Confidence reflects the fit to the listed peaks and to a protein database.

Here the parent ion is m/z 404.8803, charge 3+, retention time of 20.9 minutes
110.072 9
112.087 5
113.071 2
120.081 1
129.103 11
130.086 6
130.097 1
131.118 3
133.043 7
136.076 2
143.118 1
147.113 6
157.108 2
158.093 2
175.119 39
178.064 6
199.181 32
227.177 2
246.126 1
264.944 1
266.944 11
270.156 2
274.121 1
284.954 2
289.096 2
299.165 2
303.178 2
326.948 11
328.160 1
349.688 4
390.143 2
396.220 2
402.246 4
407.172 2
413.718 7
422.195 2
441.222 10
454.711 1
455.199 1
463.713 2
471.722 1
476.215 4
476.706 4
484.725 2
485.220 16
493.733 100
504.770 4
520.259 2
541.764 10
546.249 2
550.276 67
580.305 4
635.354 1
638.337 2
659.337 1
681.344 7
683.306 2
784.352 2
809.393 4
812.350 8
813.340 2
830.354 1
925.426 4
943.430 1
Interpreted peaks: 175.119 is y1 +R | 441.222 is y3 +HE | 299.165 is y4++ +R | 349.688 is y5++ +T | 413.718 is y6++ +Q | 493.733 is y7++ +C(+57.02) | 550.276 is y8++ +L | 227.177 is b2 +LL | 157.108 is y1-H2O | 158.093 is y1-NH3 | 681.344 is y5-NH3 | 484.725 is y7-H2O++ | 485.220 is y7-NH3++ | 541.764 is y8-NH3++ | 199.181 is a2 | 246.126 is int. LC(+57.02)-CO | 274.121 is int. LC(+57.02) | 289.096 is int. C(+57.02)Q | 390.143 is int. C(+57.02)QT | 546.249 is int. C(+57.02)QTR | 110.072 is immonium H | 112.087 is immonium R-NH3 | 133.043 is immonium C(cam)
Best candidate: LLC(+57.02)QTRHER 99%
Precursor error: -0.2 ppm
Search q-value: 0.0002
From protein: Acyl-coenzyme A thioesterase 2, mitochondrial (ACOT2, P49753)
Residues: 181-189
Species: Homo sapiens
Observed mass: 1211.619 Da
Order not shown by the fragments: H7-E8

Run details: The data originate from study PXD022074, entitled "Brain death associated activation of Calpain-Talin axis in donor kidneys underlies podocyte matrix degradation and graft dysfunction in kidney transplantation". Organism of origin: Homo sapiens. Sample details: run type: fraction series; material: kidney cortex biopsy, pooled; fraction: gel slice 14. Enzymatic digestion was performed using trypsin. Spectra were acquired on Q Exactive HF.